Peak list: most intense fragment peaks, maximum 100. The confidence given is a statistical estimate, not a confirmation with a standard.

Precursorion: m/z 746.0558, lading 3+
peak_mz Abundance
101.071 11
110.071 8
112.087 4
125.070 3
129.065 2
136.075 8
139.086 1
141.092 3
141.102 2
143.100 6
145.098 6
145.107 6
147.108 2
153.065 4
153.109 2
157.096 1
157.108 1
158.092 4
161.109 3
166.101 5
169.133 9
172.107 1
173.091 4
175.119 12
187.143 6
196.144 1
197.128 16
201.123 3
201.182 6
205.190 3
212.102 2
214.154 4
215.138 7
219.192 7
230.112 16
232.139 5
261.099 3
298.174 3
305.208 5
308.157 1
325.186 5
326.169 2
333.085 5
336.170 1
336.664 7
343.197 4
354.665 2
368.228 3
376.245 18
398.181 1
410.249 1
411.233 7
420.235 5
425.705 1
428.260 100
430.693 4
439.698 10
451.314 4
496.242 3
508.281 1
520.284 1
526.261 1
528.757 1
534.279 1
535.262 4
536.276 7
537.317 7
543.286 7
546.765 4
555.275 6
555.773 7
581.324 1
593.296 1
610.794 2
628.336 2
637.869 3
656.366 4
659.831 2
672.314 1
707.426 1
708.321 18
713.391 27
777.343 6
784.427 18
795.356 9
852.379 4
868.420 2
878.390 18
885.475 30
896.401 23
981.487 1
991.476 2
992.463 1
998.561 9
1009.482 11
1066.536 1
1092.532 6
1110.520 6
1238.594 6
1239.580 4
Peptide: (+304.21)-AC(+57.02)GDSTLTQITAGLDPVGR
Probability: 99%
Other possibilities: none found
Mods: an iTRAQ 8-plex tag on the N-terminus and carbamidomethylation on C2
Formula: C86[13C]7H158N27[15N]O33S
Explained intensity: 71%
Residues the ladder does not order: P16-V17
Matched peaks: imm. Q at 101.071, imm. R-NH3 at 112.087, internal AG at 129.065, internal TA-CO at 145.098, internal VG at 157.096, y1-H2O at 157.108, y1-NH3 at 158.092, internal PV-CO at 169.133, internal TA at 173.091, y1 at 175.119, internal TL-CO at 187.143, internal PV at 197.128, internal TQ-H2O at 212.102, internal TL at 215.138, internal TQ at 230.112, y2 at 232.139, internal LTQ-H2O at 325.186, internal LDP at 326.169, internal C(+57.02)GD at 333.085, internal LTQ at 343.197, b1 at 376.245, y4-H2O at 410.249, y4-NH3 at 411.233, y4 at 428.260, a2 at 508.281, y5-NH3 at 526.261, b2 at 536.276, y5 at 543.286, b3 at 593.296, y6 at 656.366, b4 at 708.321, y7 at 713.391, b5-H2O at 777.343, y8 at 784.427, b5 at 795.356, b6-H2O at 878.390, y9 at 885.475, b6 at 896.401, a7 at 981.487, b7-H2O at 991.476, y10 at 998.561, b7 at 1009.482, b8-H2O at 1092.532, b8 at 1110.520, b9 at 1238.594

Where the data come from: Proteolysis: trypsin. The instrument in this experiment was Q Exactive.